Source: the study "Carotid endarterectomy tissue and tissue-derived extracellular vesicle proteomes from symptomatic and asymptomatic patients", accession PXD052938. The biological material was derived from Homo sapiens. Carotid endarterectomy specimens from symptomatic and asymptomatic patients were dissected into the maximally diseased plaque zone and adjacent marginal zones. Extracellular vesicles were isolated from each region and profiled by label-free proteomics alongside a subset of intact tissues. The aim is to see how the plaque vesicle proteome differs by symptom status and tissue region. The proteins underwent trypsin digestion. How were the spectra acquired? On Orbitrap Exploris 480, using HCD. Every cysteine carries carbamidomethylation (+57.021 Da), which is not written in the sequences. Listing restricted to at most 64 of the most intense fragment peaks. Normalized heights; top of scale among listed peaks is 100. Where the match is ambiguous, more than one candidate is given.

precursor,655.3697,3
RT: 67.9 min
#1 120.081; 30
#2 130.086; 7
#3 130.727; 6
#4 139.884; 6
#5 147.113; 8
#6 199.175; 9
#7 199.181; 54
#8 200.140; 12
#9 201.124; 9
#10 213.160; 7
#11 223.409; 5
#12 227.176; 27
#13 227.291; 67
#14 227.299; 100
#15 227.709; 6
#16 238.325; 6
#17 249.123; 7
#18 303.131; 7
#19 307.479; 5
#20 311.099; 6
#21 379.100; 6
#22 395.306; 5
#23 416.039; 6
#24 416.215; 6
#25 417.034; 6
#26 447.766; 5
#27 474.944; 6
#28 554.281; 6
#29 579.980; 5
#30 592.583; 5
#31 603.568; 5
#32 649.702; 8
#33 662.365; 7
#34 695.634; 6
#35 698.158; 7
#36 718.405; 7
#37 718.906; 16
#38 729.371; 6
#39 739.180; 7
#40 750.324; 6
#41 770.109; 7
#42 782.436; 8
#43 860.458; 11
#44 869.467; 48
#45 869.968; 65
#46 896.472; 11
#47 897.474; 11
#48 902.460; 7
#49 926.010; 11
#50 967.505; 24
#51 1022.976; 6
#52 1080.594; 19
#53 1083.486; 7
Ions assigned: y5 = 554.28, y8 +TQL = 896.47, y9 +A = 967.51, y10 +L = 1080.59, y13 2+ +IEI = 718.41, y15 2+ +GA = 782.44, y17 2+ +SS = 869.47, y17 3+ = 579.98, y18 2+ +L = 926.01, b2 +IL = 227.18, y17-H2O 2+ = 860.46, a2 = 199.18, internal SSGA = 303.13, y17 2+ 13C = 869.97, y8 13C = 897.47
Candidates:
1) ILSSGAIEILATQLNHAGR (probable)
Monoisotopic mass: 1963.0851 Da
Precursor mass error: +1.1 ppm
Intensity explained: 42%
Backbone bonds with an ion: 8 of 18
Organism: Homo sapiens
Observed mass: 1963.087 Da